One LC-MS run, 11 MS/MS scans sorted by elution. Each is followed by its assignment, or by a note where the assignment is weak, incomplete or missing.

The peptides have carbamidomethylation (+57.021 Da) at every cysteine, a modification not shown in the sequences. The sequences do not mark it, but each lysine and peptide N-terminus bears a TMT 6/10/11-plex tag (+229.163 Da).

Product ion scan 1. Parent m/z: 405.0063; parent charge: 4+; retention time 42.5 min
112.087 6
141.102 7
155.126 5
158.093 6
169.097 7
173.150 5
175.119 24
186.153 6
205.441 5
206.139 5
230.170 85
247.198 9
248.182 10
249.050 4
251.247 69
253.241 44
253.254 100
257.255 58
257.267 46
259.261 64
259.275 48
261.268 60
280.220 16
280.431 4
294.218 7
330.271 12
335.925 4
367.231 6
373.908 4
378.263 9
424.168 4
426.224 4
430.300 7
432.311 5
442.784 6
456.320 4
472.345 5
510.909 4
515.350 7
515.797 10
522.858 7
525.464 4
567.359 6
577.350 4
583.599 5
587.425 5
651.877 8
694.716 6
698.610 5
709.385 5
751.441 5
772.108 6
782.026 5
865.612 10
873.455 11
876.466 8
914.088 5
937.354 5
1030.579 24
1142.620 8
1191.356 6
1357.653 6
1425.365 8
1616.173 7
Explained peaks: nothing assigned
Candidate: no reliable match

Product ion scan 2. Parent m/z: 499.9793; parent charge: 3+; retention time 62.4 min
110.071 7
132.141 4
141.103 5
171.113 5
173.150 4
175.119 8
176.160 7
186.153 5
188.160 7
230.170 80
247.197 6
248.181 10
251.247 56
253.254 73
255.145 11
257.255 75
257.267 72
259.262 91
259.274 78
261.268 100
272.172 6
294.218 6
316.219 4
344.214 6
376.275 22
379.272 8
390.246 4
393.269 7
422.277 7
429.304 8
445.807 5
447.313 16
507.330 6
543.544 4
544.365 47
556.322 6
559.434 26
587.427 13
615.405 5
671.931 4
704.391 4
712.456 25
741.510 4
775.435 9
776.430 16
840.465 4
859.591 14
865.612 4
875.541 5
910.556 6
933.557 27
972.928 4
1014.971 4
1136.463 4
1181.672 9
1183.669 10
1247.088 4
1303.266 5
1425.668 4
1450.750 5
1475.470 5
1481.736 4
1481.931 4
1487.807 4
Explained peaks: 175.119 is y1, 272.172 is y2, 556.322 is y5, 840.465 is y8, 587.427 is b1, 294.218 is b1++, 422.277 is b4++, 507.330 is b6++, 255.145 is y2-NH3, 559.434 is a1, 230.170 is whole tag
Candidate: KAANVANVPR - likely

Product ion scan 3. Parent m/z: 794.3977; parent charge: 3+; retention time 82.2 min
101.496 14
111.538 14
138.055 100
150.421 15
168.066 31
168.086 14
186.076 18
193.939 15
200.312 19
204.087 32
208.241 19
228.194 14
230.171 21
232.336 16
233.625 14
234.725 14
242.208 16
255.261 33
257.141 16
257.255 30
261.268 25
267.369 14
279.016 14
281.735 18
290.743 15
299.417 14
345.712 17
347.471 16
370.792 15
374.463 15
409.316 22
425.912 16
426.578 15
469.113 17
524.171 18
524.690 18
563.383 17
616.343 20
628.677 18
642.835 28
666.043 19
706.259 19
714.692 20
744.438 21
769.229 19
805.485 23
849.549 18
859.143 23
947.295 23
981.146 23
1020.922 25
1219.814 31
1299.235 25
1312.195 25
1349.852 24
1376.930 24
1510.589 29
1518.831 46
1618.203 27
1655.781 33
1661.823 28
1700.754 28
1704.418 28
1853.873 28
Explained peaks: 1661.823 is y14, 1518.831 is b12, 230.171 is whole tag
Candidate: LYDVSPVDLSSIVCYEHR - toss-up; QEYDEAGPSVVHRKCF isolated at M+1 - long shot
The evidence is split between these peptides.

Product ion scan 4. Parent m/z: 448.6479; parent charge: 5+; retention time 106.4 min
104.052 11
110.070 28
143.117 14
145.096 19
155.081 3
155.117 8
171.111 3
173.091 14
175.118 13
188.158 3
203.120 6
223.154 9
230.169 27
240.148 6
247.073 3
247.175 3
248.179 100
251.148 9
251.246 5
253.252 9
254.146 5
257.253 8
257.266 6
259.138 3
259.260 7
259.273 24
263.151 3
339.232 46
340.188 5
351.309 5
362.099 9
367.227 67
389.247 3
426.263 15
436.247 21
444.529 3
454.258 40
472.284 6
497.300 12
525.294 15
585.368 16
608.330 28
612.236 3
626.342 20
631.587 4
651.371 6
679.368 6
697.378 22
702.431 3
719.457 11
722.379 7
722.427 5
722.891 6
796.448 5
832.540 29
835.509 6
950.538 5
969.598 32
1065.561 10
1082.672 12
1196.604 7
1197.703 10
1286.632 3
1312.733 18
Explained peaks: 175.118 is y1, 389.247 is y3, 454.258 is b2, 679.368 is b4, 340.188 is b4++, 436.247 is b2-H2O, 426.263 is a2, 651.371 is a4, 110.070 is imm. H, 230.169 is whole tag
Candidate: SHQPTVSSVLDRISNTLR - long shot

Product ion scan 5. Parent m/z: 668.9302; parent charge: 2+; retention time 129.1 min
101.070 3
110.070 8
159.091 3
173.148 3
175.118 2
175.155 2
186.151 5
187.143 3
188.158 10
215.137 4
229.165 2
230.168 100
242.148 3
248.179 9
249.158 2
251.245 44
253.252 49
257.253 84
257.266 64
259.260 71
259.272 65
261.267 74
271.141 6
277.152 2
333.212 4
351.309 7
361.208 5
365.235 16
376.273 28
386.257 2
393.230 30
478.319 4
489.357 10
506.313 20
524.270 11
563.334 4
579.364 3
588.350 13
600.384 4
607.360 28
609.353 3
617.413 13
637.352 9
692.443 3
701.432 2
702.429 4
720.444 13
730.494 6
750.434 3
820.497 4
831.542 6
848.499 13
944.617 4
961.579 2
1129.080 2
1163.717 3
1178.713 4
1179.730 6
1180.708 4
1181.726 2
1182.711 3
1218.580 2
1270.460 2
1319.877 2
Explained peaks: 376.273 is y1, 489.357 is y2, 617.413 is y3, 730.494 is y4, 831.542 is y5, 944.617 is y6, 393.230 is b1, 506.313 is b2, 607.360 is b3, 720.444 is b4, 848.499 is b5, 961.579 is b6, 600.384 is y3-NH3, 702.429 is b4-H2O, 365.235 is a1, 478.319 is a2, 579.364 is a3, 101.070 is imm. Q, 230.168 is whole tag
Candidate: YLTIQIK - very likely
Modifications: only the fixed ones; Molecular formula: C58[13C]8H111N11[15N]2O15; Calculated mass: 1335.8532 Da; Share of listed intensity explained: 33%; Order not fixed by the main ion series: none

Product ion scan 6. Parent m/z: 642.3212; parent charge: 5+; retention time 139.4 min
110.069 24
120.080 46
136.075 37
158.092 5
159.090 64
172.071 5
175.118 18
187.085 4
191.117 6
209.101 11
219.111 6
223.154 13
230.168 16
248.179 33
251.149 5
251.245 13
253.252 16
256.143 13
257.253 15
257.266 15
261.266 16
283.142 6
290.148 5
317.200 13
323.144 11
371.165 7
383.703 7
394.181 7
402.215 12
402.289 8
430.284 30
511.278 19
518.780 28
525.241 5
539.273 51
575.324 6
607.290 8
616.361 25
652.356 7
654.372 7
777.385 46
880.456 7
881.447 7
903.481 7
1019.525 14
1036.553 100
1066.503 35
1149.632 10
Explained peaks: 175.118 is y1, 317.200 is b1, 430.284 is b2, 1036.553 is b8, 158.092 is y1-NH3, 402.289 is a2, 120.080 is imm. F, 136.075 is imm. Y, 230.168 is whole tag
Candidate: SLGMFVATLTTAATMVGGAYINGTAESMGR - toss-up

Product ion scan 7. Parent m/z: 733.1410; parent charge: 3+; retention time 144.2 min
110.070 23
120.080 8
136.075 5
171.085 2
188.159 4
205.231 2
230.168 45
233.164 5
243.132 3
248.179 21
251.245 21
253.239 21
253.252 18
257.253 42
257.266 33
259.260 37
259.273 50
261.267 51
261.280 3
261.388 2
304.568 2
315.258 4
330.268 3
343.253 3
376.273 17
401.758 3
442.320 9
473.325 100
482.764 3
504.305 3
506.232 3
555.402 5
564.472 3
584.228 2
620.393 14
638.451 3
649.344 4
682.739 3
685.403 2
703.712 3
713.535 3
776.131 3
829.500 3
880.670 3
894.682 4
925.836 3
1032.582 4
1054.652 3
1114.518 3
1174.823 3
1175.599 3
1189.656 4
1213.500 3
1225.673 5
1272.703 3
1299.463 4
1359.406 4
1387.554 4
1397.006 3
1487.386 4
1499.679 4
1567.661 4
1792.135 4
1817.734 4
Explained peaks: nothing assigned
Candidate: unassigned

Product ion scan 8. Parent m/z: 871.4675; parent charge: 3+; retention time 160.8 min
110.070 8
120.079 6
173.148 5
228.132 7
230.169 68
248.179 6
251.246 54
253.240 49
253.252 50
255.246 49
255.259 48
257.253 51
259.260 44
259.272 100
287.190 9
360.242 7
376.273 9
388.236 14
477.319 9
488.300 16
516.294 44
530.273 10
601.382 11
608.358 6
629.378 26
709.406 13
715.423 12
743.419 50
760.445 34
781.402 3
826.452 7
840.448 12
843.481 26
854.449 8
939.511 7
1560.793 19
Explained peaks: 376.273 is y1, 477.319 is y2, 608.358 is y3, 709.406 is y4, 840.448 is y5, 939.511 is y6, 530.273 is b3, 1560.793 is b10, 230.169 is whole tag
Candidate: QGDEKEGMINLVMTMTK - very likely
Modifications: only the fixed ones; Molecular formula: C103[13C]12H197N24[15N]3O34S3; Calculated mass: 2611.3992 Da; Share of listed intensity explained: 17%; Order not fixed by the main ion series: Q1-D3, E4-N10

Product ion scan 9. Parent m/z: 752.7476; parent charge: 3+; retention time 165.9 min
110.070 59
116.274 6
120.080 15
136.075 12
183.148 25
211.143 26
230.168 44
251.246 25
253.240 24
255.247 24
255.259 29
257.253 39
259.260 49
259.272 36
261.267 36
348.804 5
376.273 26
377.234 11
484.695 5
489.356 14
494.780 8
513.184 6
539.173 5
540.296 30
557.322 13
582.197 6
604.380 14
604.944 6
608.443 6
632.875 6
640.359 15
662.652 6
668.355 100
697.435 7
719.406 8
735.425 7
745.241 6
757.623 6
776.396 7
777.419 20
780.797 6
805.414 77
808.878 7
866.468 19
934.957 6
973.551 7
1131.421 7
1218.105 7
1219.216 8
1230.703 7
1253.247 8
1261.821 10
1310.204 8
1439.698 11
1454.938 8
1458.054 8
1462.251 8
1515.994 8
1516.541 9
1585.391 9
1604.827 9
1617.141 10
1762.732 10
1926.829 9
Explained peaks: 376.273 is y1, 489.356 is y2, 604.380 is y3, 719.406 is y4, 866.468 is y5, 377.234 is b1, 540.296 is b2, 668.355 is b3, 805.414 is b4, 640.359 is a3, 777.419 is a4, 110.070 is imm. H, 120.080 is imm. F, 136.075 is imm. Y, 230.168 is whole tag
Candidate: FYQHPLIYVFDDLK - near certain
Modifications: only the fixed ones; Molecular formula: C105[13C]8H164N20[15N]2O26; Calculated mass: 2255.2396 Da; Share of listed intensity explained: 44%; Order not fixed by the main ion series: P5-V9

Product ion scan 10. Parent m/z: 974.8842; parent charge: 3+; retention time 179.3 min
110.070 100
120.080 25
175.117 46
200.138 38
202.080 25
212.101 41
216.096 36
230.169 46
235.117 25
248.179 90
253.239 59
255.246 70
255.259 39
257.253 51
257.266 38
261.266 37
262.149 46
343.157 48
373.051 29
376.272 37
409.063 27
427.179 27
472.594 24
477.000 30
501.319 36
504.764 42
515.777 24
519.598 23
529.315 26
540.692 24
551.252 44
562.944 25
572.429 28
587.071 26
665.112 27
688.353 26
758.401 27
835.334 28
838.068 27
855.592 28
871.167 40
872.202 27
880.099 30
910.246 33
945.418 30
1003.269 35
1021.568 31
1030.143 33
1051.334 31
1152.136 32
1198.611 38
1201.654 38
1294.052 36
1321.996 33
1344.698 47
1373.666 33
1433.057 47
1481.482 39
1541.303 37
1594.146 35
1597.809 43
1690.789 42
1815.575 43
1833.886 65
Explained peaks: nothing assigned
Candidate: no confident match

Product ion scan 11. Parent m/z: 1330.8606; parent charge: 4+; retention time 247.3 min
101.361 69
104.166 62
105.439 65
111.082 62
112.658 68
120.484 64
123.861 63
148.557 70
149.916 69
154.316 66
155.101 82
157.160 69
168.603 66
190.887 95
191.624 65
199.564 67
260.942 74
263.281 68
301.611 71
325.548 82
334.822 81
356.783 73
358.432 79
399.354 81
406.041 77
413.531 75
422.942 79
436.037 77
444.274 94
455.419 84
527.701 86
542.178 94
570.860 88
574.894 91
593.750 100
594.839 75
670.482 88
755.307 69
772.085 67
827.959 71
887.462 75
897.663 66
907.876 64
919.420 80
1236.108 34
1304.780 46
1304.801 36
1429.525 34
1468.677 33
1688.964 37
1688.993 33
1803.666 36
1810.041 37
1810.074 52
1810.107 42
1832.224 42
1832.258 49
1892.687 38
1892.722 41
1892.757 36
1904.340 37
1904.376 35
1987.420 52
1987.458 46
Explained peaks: 755.307 is y6, 887.462 is b12++
Candidate: TGFVSNMSFSEKVLYNTFRWCFFINNM(+15.99)SNCFVYGFCDTR - long shot; TGFVSNM(+15.99)SFSEKVLYNTFRWCFFINNMSNCFVYGFCDTR - long shot; PCQDTNGDLYYFNFALGTSIWDHPCDEFYRQM(+15.99)VIEERMK - long shot

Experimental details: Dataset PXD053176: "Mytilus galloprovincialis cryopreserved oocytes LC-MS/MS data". The sample analysed here came from Mytilus galloprovincialis. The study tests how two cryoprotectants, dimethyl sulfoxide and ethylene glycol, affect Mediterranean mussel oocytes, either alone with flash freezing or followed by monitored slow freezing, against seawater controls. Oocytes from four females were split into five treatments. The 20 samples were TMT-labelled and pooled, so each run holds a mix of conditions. Protein cleavage by trypsin. The peptides were measured on LTQ Orbitrap Elite.